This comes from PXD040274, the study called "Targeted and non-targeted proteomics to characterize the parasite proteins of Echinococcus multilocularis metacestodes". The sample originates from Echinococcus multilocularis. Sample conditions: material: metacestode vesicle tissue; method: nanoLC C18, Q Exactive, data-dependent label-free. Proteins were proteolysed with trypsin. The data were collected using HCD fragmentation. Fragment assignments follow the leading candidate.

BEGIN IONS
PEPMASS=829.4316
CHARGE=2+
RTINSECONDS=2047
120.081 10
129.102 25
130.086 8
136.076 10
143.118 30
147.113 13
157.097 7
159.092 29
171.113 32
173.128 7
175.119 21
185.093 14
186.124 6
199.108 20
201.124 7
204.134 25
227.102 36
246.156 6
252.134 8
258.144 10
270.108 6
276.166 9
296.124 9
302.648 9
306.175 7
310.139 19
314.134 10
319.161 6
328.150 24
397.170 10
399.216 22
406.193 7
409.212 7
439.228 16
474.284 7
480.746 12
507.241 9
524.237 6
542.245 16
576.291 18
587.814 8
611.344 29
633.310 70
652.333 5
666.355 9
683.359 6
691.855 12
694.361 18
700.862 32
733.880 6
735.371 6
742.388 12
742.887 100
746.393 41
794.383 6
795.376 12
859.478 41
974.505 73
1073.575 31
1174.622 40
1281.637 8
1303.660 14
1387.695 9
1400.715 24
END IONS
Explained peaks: 175.119 is y1 +R | 276.166 is y2 +T | 439.228 is y3 +Y | 576.291 is y4 +H | 633.310 is y5 +G | 746.393 is y6 +I | 859.478 is y7 +L | 974.505 is y8 +D | 1073.575 is y9 +V | 1174.622 is y10 +T | 587.814 is y10 2+ | 1303.660 is y11 +E | 652.333 is y11 2+ | 1400.715 is y12 +P | 700.862 is y12 2+ | 171.113 is b2 +GL | 258.144 is b3 +S | 691.855 is b13 2+ | 735.371 is y13-H2O 2+ | 143.118 is a2 | 157.097 is SP-CO internal | 173.128 is LS-CO internal | 185.093 is SP internal | 199.108 is PE-CO internal | 201.124 is LS internal | 227.102 is PE internal | 296.124 is SPE-H2O internal | 310.139 is PET-H2O internal | 314.134 is SPE internal | 328.150 is PET internal | 542.245 is PETVD internal | 136.076 is imm. Y
Matches:
  GLSPETVDLIGHYTR, 99%
Molecular formula: C73H116N20O24
Calculated mass: 1656.8471 Da
Backbone bonds with an ion: 13 of 14
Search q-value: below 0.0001
Protein's organism: Echinococcus multilocularis
Neutral mass: 1656.849 Da
Residues whose order the peaks leave open: G1-L2